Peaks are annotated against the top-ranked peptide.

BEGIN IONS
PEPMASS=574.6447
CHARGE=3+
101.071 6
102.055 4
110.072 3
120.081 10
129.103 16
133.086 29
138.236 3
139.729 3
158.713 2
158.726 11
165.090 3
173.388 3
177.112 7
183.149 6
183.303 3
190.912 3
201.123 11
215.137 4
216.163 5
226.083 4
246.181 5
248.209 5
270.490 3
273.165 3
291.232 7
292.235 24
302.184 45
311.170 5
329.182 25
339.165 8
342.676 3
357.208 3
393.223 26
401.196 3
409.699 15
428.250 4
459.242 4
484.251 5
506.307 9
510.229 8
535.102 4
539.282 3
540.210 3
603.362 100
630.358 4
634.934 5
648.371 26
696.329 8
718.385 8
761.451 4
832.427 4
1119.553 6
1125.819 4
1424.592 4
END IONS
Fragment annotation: 393.223 y3+; 506.307 y4+; 603.362 y5+; 302.184 y5++; 718.385 y6+; 832.427 y7+; 648.371 b6+; 761.451 b7+; 1119.553 b10+; 630.358 b6-H2O+; 215.137 int. TI; 102.055 immonium E; 120.081 immonium F
Matches: {"KTIFSALENDPLFAR": "99%"}
Modified residues: none; Calculated mass: 1720.9148 Da; Bonds covered: 7 of 14; Taxon: Homo sapiens; Precursor neutral mass: 1720.912 Da; Order not shown by the fragments: K1-A6, F13-R15

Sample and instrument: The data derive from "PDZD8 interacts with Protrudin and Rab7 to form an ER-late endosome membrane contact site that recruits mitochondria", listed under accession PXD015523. The sample under study is from Homo sapiens. Peptides were produced with trypsin as the protease. MS/MS acquired on Q Exactive Plus. Fragment m/z values are singly charged equivalents where a charge could be assigned, and as recorded otherwise.